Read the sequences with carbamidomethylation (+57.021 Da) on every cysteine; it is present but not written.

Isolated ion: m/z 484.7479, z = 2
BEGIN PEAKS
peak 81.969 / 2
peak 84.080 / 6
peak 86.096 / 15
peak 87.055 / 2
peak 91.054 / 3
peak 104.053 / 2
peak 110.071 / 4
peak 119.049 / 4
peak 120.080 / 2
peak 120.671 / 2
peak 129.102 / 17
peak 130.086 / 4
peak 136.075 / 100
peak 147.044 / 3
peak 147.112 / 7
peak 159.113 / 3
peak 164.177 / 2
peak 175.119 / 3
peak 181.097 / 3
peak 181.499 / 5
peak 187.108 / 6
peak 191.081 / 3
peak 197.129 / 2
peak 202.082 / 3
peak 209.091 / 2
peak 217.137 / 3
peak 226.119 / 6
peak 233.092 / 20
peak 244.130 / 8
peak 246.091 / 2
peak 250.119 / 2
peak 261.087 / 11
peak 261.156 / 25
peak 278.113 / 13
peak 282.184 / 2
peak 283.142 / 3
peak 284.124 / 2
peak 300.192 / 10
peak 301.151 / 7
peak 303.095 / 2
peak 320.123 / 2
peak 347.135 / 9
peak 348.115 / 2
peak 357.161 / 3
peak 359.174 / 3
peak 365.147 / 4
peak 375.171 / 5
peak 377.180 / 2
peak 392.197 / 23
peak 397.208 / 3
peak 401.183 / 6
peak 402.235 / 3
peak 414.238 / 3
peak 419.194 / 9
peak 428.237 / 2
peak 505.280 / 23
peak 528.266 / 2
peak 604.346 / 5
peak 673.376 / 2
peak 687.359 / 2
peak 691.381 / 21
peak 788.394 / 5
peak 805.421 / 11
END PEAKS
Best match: YNSVIMNK
Confidence: very high
Modified residues: none | Molecular formula: C42H69N11O13S | Mass error: +1.6 ppm | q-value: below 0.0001 | From protein: Kinesin heavy chain, putative (TGME49_273560, A0A125YU28) | Position in protein: 917-924 | Residues the ladder does not order: none
Fragment assignments: 84.080 is immonium K-NH3 | 86.096 is immonium L/I | 87.055 is immonium N | 104.053 is immonium M | 129.102 is y1-H2O+ | 130.086 is y1-NH3+ | 136.075 is immonium Y | 147.112 is y1+ | 159.113 is internal-SV-CO | 187.108 is internal-SV | 202.082 is internal-NS | 244.130 is y2-NH3+ | 246.091 is internal-MN | 250.119 is a2+ | 261.087 is b2-NH3+ | 261.156 is y2+ | 278.113 is b2+ | 282.184 is internal-SVI-H2O | 283.142 is internal-NSV-H2O | 300.192 is internal-SVI | 301.151 is internal-NSV | 347.135 is b3-H2O+ | 359.174 is internal-IMN | 365.147 is b3+ | 375.171 is y3-NH3+ | 392.197 is y3+ | 414.238 is internal-NSVI | 505.280 is y4+ | 604.346 is y5+ | 673.376 is y6-H2O+ | 691.381 is y6+ | 788.394 is y7-NH3+ | 805.421 is y7+

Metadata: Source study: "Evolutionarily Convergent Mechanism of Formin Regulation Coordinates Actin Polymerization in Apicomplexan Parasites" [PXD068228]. organism=Toxoplasma gondii ME49. Recorded for this sample: strain: ME49; extract: in-gel tryptic digest. Digestion of the proteins employed trypsin. Spectra from Orbitrap Eclipse.